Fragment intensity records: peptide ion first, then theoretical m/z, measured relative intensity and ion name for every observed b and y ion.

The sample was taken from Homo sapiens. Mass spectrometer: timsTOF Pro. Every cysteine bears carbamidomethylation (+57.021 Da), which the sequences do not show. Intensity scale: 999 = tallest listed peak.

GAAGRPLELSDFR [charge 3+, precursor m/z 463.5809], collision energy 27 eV
322.19 (999) <y2>
437.21 (260) <y3>
524.25 (803) <y4>
595.32 (554) <y10++>
630.84 (832) <y11++>
637.33 (624) <y5>
766.37 (549) <y6>
865.49 (468) <b9>
879.46 (543) <y7>
976.51 (219) <y8>

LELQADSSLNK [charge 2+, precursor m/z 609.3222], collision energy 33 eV
243.13 (304) <b2>
374.24 (229) <y3>
548.30 (422) <y5>
555.31 (370) <b5>
734.37 (265) <y7>
757.37 (52) <b7>
844.40 (229) <b8>
862.43 (999) <y8>
957.49 (246) <b9>
975.51 (364) <y9>

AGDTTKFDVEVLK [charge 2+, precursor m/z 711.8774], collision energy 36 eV
574.28 (500) <b6>
702.40 (999) <y6>
721.35 (524) <b7>
836.38 (811) <b8>
849.47 (925) <y7>
935.45 (434) <b9>
1064.49 (360) <b10>
1163.56 (369) <b11>
1276.64 (74) <b12>

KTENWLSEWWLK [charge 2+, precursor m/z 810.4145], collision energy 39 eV
260.20 (999) <y2>
446.28 (674) <y3>
632.36 (497) <y4>
761.40 (497) <y5>
772.40 (438) <b6>
848.43 (313) <y6>
961.51 (556) <y7>
988.47 (77) <b8>
1147.59 (473) <y8>
1174.55 (396) <b9>
1360.63 (538) <b10>
1473.72 (491) <b11>

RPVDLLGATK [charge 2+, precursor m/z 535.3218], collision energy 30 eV
319.20 (322) <y3>
353.23 (248) <b3>
376.22 (188) <y4>
468.26 (999) <b4>
489.30 (266) <y5>
581.34 (436) <b5>
602.39 (369) <y6>
694.42 (184) <b6>
751.45 (460) <b7>
822.48 (797) <b8>
923.53 (174) <b9>

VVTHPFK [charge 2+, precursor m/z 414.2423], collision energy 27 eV
294.18 (876) <y2>
391.23 (958) <y3>
528.29 (729) <y4>
629.34 (884) <y5>
681.37 (737) <b6>
728.41 (999) <y6>

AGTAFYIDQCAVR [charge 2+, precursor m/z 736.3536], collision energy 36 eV
301.15 (549) <b4>
448.22 (988) <b5>
633.31 (999) <y5>
724.37 (649) <b7>
748.34 (439) <y6>
861.42 (838) <y7>
1024.49 (544) <y8>
1171.56 (416) <y9>

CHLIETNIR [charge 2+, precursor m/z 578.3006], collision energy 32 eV
298.10 (575) <b2>
402.25 (439) <y3>
411.18 (821) <b3>
503.29 (392) <y4>
632.34 (356) <y5>
745.42 (633) <y6>
858.50 (999) <y7>
868.40 (439) <b7>

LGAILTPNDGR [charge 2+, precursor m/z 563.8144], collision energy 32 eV
355.23 (525) <b4>
558.26 (525) <y5>
659.31 (703) <y6>
772.39 (999) <y7>
885.48 (836) <y8>
1013.54 (444) <y10>

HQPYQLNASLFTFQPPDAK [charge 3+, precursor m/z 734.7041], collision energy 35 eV
527.28 (999) <y5>
582.31 (400) <y10++>
650.33 (419) <b11++>
654.30 (369) <b5>
655.34 (333) <y6>
700.85 (500) <b12++>
802.41 (338) <y7>
881.43 (486) <b7>
903.46 (387) <y8>
1039.50 (621) <b9>
1050.53 (239) <y9>
1152.58 (239) <b10>
1163.61 (297) <y10>

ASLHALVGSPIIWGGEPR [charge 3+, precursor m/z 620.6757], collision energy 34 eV
272.16 (227) <b3>
272.17 (282) <y2>
351.17 (289) <y6++>
401.21 (211) <y3>
407.71 (355) <y7++>
409.22 (230) <b4>
418.73 (286) <b9++>
458.24 (230) <y4>
467.26 (407) <b10++>
480.26 (298) <b5>
515.26 (514) <y5>
593.34 (62) <b6>
692.41 (343) <b7>
701.34 (204) <y6>
749.43 (265) <b8>
814.42 (999) <y7>
836.46 (286) <b9>
927.50 (241) <y8>
1024.56 (215) <y9>
1046.60 (291) <b11>
1159.68 (83) <b12>
1267.68 (104) <y12>

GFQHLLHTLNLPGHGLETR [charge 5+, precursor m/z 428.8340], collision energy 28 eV
276.17 (294) <y2>
356.69 (363) <y6++>
385.20 (385) <y7++>
417.22 (78) <b7++>
433.73 (588) <y8++>
467.75 (350) <b8++>
518.29 (281) <y4>
547.29 (229) <y10++>
575.31 (999) <y5>
583.30 (372) <b5>
686.38 (380) <b12++>
696.38 (324) <b6>
712.37 (337) <y6>
769.40 (264) <y7>
833.44 (221) <b7>
866.45 (666) <y8>
1093.57 (350) <y10>

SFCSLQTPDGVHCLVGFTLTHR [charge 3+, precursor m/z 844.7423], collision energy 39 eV
312.18 (559) <y2>
395.14 (554) <b3>
413.23 (543) <y3>
416.23 (722) <y7++>
482.17 (874) <b4>
526.31 (250) <y4>
595.25 (391) <b5>
670.85 (440) <y11++>
723.31 (342) <b6>
748.89 (342) <y13++>
774.43 (239) <y6>
801.86 (820) <b14++>
824.36 (239) <b7>
831.45 (369) <y7>
851.39 (49) <b15++>
854.93 (787) <y15++>
905.46 (570) <y16++>
921.41 (331) <b8>
930.52 (527) <y8>
953.43 (771) <b17++>
969.49 (233) <y17++>
1026.03 (527) <y18++>
1069.54 (999) <y19++>
1149.56 (559) <y20++>
1203.63 (54) <y10>